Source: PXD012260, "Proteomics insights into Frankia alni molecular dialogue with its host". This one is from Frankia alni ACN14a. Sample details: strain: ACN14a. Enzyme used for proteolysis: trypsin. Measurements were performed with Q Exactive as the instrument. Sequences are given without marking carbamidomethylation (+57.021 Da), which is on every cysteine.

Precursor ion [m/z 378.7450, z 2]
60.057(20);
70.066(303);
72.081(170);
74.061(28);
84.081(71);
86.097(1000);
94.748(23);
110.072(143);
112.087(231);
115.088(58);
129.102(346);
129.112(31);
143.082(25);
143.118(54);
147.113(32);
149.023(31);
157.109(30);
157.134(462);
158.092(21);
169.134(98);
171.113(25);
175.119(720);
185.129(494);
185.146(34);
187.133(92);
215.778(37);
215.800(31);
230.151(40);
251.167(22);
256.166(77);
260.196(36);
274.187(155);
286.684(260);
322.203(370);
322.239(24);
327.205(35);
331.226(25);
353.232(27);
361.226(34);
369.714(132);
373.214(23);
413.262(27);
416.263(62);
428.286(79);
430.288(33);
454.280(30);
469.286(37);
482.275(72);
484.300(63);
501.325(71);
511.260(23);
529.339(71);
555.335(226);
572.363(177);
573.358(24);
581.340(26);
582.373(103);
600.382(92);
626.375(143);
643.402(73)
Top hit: LAAAVRR (confidence 0.90); or IAAAVRR (confidence 0.10)
Leucine and isoleucine cannot be told apart here.
PTMs: none | Molecular formula: C32H61N13O8 | Monoisotopic mass: 755.4766 Da | Precursor mass error: -1.5 ppm | Intensity explained: 69% | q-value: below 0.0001 | Observed mass: 755.475 Da | Stretches of unproven order: V5-R6
Identified fragments, taking the likeliest candidate: 72.081 immonium V, 86.097 immonium L/I, 112.087 immonium R-NH3, 115.088 AA-CO internal, 129.112 immonium R, 143.082 AA internal, 143.118 AV-CO internal, 157.109 y1-H2O, 157.134 a2, 158.092 y1-NH3, 171.113 AV internal, 175.119 y1, 185.129 b2, 251.167 y4 2+, 256.166 b3, 286.684 y5 2+, 322.203 y6 2+, 327.205 b4, 413.262 y3-NH3, 430.288 y3, 484.300 y4-NH3, 501.325 y4, 555.335 y5-NH3, 572.363 y5, 582.373 b6, 626.375 y6-NH3, 643.402 y6